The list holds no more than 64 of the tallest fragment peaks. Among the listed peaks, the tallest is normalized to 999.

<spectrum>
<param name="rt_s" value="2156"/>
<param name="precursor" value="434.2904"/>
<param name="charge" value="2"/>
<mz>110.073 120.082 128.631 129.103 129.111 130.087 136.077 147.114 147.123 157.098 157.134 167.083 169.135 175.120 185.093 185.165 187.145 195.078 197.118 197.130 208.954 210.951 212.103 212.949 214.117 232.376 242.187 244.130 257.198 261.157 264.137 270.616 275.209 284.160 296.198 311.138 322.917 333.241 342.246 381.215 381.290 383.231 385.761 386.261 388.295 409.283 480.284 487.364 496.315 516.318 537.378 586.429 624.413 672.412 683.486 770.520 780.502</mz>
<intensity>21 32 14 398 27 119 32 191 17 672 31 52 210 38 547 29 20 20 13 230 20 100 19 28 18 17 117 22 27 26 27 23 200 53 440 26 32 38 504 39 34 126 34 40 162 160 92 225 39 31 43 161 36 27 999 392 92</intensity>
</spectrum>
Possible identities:
#1 PSPVVIKK: very strong
Molecular formula: C41H74N10O10
Calculated mass: 866.5589 Da
Precursor neutral mass: 866.566 Da
Order not shown by the fragments: none
Annotation:
129.103	y1-18
130.087	y1-17
147.114	y1
157.098	a2
167.083	b2-18
169.135	internal PV-28
185.093	b2
197.130	internal PV
242.187	internal IK
257.198	y2-18
264.137	b3-18
275.209	y2
284.160	internal SPV
296.198	internal PVV
342.246	y6^2
381.215	b4
383.231	internal SPVV
385.761	y7^2
388.295	y3
409.283	internal PVVI
480.284	b5
487.364	y4
537.378	internal PVVIK
586.429	y5
683.486	y6
770.520	y7

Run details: The analysed material came from Homo sapiens. Ions fragmented via HCD.